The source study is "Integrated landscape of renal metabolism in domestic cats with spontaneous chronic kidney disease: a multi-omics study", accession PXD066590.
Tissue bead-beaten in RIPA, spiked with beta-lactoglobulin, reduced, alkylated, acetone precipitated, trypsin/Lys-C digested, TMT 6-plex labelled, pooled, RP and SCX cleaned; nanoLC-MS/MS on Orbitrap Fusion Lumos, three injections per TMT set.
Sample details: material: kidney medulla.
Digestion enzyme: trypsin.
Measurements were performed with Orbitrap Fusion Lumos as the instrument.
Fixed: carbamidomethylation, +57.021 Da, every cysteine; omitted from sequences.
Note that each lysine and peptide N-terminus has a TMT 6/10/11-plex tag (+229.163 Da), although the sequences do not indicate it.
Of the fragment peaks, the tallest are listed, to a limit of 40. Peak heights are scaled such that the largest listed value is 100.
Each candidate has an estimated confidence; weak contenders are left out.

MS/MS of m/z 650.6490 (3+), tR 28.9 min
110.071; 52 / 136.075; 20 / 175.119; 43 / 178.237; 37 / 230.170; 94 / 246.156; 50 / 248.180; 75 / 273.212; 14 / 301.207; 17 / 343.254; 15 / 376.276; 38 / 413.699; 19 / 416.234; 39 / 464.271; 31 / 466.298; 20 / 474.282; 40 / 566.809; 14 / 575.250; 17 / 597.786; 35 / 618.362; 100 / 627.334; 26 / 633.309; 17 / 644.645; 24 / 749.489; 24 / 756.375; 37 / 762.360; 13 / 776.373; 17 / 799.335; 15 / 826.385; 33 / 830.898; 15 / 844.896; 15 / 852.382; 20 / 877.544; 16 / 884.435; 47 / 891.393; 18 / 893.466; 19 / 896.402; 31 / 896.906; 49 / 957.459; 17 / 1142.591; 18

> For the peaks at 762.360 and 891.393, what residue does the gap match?
Gap 129.033: glutamate (E), residue mass 129.043.

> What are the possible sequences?
AYYEFREEAYHSR, probability 0.99

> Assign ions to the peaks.
| m/z | ion |
|---|---|
| 175.119 | y1 |
| 633.309 | y5 |
| 762.360 | y6 |
| 891.393 | y7 |
| 597.786 | y9^2+ |
| 301.207 | b1 |
| 464.271 | b2 |
| 627.334 | b3 |
| 756.375 | b4 |
| 776.373 | b10^2+ |
| 844.896 | b11^2+ |
| 273.212 | a1 |
| 644.645 | parent-18^3+ |
| 110.071 | H immonium |
| 136.075 | Y immonium |
| 230.170 | tag ion |

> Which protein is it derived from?
Uncharacterized protein (HNRNPUL2, A0ABI7YLJ9), residues 214 to 226.